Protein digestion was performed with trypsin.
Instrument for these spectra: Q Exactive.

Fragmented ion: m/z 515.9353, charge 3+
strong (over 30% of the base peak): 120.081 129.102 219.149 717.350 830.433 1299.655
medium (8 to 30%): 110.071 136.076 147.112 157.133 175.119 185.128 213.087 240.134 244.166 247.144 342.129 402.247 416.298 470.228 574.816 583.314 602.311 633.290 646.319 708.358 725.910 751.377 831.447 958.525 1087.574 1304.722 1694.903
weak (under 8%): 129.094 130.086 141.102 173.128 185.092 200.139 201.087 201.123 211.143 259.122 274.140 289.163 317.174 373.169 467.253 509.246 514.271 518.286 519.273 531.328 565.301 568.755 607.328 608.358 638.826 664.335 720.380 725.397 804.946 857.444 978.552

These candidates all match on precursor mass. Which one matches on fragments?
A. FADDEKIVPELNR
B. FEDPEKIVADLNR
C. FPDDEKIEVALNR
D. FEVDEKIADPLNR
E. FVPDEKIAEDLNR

E fits best. Matched fragment ions of the b and y series: 4 for A, 3 for B, 3 for C, 3 for D and 10 for E.

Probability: 99%
Explained peaks: y1 = 175.119; y2 = 289.163; y3 = 402.247; y5 = 646.319; y6 = 717.350; y7 = 830.433; y8 = 958.525; y9 = 1087.574; y11 = 1299.655; b2 = 247.144; a2 = 219.149; internal IA-28 = 157.133; internal PD-28 = 185.092; internal IA = 185.128; internal AE = 201.087; internal PD = 213.087; internal PDE = 342.129; internal DEK = 373.169; internal PDEK = 470.228; immonium F = 120.081